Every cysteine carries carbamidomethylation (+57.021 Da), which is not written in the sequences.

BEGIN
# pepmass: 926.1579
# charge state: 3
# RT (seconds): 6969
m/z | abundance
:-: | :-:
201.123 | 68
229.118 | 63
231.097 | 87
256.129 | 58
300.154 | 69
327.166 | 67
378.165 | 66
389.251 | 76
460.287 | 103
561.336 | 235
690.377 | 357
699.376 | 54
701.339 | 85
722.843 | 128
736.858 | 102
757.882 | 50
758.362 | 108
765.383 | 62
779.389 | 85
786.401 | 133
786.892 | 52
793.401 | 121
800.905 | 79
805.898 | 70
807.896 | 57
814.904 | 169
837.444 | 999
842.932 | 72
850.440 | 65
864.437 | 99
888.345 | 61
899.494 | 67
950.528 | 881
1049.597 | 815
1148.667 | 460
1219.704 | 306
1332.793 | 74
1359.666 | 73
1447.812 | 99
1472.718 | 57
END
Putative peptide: [Carbamyl]-IKEDEDDKTVLDLAVVLFETATLR (confidence 0.99)
Mods: carbamylation on the N-terminus
Chemical formula: C122H202N30O43
Monoisotopic mass: 2775.4542 Da
Mass error: -0.8 ppm
Bonds covered: 11 of 23
Precursor neutral mass: 2775.452 Da
Residues the ladder does not order: I1-L11, T22-R24
Assignments: 837.444 [y7]; 950.528 [y8]; 1049.597 [y9]; 1148.667 [y10]; 690.377 [y6]; 1219.704 [y11]; 561.336 [y5]; 814.904 [b14++]; 722.843 [b12++]; 460.287 [y4]; 864.437 [b15++]; 1447.812 [y13]; 231.097 [internal-ET]; 779.389 [b13++]; 389.251 [y3]; 1332.793 [y12]; 805.898 [b14-H2O++]; 300.154 [internal-DLA]; 201.123 [internal-TV]; 378.165 [b6-H2O++]; 229.118 [internal-LD]; 256.129 [b4-H2O++]

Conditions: Taxonomy: Homo sapiens. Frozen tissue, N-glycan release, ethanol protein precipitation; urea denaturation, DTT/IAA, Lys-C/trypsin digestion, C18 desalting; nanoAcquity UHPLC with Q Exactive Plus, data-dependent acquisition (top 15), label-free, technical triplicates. Proteins were digested with trypsin. Frag. method: HCD.